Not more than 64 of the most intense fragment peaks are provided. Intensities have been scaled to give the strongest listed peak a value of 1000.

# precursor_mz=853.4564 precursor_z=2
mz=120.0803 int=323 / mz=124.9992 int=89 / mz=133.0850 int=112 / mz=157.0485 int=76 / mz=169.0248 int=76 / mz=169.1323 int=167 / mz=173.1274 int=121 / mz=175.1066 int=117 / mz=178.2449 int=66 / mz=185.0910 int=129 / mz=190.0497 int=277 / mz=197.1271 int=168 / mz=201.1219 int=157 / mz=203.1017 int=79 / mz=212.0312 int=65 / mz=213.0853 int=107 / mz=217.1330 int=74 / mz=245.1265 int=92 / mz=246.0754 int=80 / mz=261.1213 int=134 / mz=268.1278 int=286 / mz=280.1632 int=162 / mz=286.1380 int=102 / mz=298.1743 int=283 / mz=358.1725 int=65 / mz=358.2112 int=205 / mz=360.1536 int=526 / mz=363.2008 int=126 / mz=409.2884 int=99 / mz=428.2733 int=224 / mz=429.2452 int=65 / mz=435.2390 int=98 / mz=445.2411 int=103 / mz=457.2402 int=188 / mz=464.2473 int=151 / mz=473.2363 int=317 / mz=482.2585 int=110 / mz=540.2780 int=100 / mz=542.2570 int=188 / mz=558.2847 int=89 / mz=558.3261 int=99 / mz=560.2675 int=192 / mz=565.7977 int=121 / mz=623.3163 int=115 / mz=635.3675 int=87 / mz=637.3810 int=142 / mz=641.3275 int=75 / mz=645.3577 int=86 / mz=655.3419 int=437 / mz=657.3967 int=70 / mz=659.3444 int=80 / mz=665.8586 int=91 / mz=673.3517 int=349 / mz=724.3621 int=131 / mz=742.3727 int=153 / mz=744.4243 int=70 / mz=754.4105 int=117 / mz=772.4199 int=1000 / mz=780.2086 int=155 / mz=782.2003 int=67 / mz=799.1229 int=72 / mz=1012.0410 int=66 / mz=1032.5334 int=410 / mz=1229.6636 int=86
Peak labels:
175.1066 y2 +VG
213.0853 b2 +DP
360.1536 b3 +F
473.2363 b4 +L
560.2675 b5 +S
673.3517 b6 +L
772.4199 b7 +V
1032.5334 b9 +PY
542.2570 b5-H2O
655.3419 b6-H2O
754.4105 b7-H2O
185.0910 a2
445.2411 a4
645.3577 a6
744.4243 a7
169.1323 int. VP-CO
173.1274 int. LS-CO
197.1271 int. VP
201.1219 int. LS
203.1017 int. TT
217.1330 int. PF-CO
245.1265 int. PF
261.1213 int. PY
280.1632 int. PVT-H2O
298.1743 int. PVT
358.1725 int. PYP
358.2112 int. PFL
457.2402 int. VPYP
558.2847 int. PYPVT
558.3261 int. PFLSL
657.3967 int. PFLSLV
659.3444 int. PYPVTT
120.0803 F immonium
Shortlist:
* DPFLSLVPYPVTTTVG (0.99)
Modifications: none
Calculated mass: 1704.8974 Da
Share of listed intensity explained: 65%
Species: Homo sapiens
Measured neutral mass: 1704.898 Da

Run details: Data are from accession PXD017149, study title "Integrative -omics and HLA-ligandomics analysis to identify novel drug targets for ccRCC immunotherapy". Material from Homo sapiens was analysed. Sample conditions: material: tumor tissue; clinical group: clear cell renal cell carcinoma; extract: HLA class II peptides (Tü39 and L243 immunoprecipitation). No protease digestion was performed before the peptides were measured. For these measurements the instrument was LTQ Orbitrap and fragmentation was done by HCD.